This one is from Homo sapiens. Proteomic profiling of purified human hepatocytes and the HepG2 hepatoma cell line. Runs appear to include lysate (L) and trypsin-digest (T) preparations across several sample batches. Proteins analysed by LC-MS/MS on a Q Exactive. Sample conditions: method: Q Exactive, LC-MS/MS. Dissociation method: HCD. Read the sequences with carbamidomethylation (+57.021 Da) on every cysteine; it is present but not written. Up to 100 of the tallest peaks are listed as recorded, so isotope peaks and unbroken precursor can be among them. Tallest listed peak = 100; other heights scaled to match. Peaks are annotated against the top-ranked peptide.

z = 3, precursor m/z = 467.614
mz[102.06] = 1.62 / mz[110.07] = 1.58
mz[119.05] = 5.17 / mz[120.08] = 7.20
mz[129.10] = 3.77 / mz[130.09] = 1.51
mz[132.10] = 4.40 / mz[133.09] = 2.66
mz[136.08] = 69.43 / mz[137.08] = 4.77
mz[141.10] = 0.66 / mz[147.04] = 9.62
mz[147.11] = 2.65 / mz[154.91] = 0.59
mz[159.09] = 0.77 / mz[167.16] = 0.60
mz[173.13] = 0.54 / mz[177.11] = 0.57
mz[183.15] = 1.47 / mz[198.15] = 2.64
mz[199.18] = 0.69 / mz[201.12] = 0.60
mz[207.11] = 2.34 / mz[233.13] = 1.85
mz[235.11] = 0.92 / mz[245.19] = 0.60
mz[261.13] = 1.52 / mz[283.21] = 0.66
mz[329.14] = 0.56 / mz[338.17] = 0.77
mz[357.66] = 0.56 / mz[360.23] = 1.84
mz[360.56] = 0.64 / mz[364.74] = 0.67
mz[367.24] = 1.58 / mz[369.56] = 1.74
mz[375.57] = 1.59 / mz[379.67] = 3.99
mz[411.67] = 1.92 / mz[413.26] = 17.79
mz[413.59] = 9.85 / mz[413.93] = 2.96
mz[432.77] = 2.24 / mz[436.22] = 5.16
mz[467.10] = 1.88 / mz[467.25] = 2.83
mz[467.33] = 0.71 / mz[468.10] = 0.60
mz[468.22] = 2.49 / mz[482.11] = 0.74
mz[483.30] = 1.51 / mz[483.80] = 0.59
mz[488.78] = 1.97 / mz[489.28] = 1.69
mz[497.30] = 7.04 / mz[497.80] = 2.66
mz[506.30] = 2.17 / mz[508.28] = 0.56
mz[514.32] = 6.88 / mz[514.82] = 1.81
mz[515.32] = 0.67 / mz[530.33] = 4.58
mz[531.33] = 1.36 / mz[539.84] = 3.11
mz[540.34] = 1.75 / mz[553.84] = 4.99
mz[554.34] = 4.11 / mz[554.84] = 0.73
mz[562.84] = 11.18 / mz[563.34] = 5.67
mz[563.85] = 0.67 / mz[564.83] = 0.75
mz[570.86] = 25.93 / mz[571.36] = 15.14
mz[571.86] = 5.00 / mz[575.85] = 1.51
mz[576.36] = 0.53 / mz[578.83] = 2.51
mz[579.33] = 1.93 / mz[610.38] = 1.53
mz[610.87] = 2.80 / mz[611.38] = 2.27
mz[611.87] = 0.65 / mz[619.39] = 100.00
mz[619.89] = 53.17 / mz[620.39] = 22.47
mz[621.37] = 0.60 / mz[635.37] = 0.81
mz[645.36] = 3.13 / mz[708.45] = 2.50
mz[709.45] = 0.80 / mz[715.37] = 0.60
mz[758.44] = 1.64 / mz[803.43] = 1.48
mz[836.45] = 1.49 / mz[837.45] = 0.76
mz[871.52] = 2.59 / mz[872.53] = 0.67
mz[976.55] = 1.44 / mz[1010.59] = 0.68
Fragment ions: 132.10 y1, 245.19 y2, 530.33 y4, 645.36 y5, 758.44 y6, 514.32 y8^2, 570.86 y9^2, 619.39 y10^2, 413.26 y10^3, 261.13 b2, 578.83 b9^2, 635.37 b10^2, 610.38 y10-H2O^2, 610.87 y10-NH3^2, 233.13 a2, 367.24 internal PLR, 708.45 internal PLRLID, 102.06 E immonium, 136.08 Y immonium, 137.08 Y immonium iso1, 413.59 y10^3 iso1, 413.93 y10^3 iso2, 514.82 y8^2 iso1, 515.32 y8^2 iso2, 531.33 y4 iso1, 571.36 y9^2 iso1, 571.86 y9^2 iso2, 579.33 b9^2 iso1, 611.38 y10-NH3^2 iso1, 619.89 y10^2 iso1, 620.39 y10^2 iso2, 709.45 internal PLRLID iso1
Peptide: YPLRLIDREII
Match probability: 0.99
Modifications: none; Chemical formula: C65H109N17O17; Matched intensity: 72%; Measured neutral mass: 1399.820 Da; Order not shown by the fragments: R4-L5, R8-E9